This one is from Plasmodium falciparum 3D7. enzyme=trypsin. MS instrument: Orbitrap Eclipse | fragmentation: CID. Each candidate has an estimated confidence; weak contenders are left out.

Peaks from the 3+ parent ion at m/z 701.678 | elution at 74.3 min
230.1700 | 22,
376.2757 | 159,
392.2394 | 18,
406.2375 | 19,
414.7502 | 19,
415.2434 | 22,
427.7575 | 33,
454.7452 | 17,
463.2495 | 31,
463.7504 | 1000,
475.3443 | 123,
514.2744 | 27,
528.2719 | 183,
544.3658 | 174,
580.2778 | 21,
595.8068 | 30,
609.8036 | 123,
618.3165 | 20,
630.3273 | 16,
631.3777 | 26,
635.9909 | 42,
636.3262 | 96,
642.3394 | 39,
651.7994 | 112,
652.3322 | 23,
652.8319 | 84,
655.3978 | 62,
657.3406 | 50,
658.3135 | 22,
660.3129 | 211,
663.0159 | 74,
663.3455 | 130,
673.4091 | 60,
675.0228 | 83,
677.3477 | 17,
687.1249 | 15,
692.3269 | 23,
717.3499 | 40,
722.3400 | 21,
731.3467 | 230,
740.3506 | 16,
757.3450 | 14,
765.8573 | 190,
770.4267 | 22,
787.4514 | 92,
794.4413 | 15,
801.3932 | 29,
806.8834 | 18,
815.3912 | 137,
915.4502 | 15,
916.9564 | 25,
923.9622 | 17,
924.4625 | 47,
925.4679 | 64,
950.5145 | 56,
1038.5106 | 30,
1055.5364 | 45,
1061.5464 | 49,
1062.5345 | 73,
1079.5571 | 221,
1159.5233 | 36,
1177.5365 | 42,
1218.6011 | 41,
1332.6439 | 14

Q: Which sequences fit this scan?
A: (tmt)-RYVYDEYNES(ph)VK(tmt) (confidence 0.99)

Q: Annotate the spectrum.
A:
230.1700	tag ion
376.2757	y1
406.2375	b4++
454.7452	b5-H2O++
463.7504	b5++
475.3443	y2
528.2719	b6++
544.3658	y3-H3PO4
609.8036	b7++
631.3777	b3-NH3
642.3394	y3
658.3135	b8-NH3++
673.4091	y4-H3PO4
722.3400	b9-H2O++
731.3467	b9++
765.8573	b10-H3PO4++
787.4514	y5-H3PO4
794.4413	b4-NH3
815.3912	b11-H3PO4++
950.5145	y6-H3PO4
1038.5106	b6-NH3
1055.5364	b6
1079.5571	y7-H3PO4
1159.5233	y7-H2O
1177.5365	y7
1218.6011	b7
1332.6439	b8

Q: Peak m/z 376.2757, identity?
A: The peak at m/z 376.2757 belongs to y1, i.e. the last residue (K), charge 1+.

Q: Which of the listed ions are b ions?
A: b4, b5, b6, b7, b8 and b9.